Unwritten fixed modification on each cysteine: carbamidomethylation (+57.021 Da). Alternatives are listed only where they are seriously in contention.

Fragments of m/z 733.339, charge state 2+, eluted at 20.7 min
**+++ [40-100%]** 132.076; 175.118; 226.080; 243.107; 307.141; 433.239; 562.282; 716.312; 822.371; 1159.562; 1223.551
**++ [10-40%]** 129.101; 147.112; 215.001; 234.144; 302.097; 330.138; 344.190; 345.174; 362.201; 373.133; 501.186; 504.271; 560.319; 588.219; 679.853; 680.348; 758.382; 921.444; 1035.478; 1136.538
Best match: NQSTNVDM[+15.9949]SNAIR
ID confidence: 0.99
Runners-up: none
Modified residues: oxidation on M8
Share of listed intensity explained: 45%
Bonds covered: 7 of 12
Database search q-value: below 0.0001
Source protein: Proteasome activator complex subunit 4 (A0A7M7J081)
Taxon: Nasonia vitripennis
Measured neutral mass: 1464.663 Da
Order taken from the database: N1-Q2, D7-M8, S9-I12
Ions assigned:
175.118 → y1
226.080 → b2-NH3
243.107 → b2
330.138 → b3
345.174 → y6-H2O 2+
560.319 → y5
822.371 → y7
921.444 → y8
1035.478 → y9
1136.538 → y10
1159.562 → y11-CH4SO
1223.551 → y11

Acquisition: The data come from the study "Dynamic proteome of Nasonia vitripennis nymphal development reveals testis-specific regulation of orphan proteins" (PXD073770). This sample is of Nasonia vitripennis origin. Digested with trypsin. Measured on Q Exactive HF.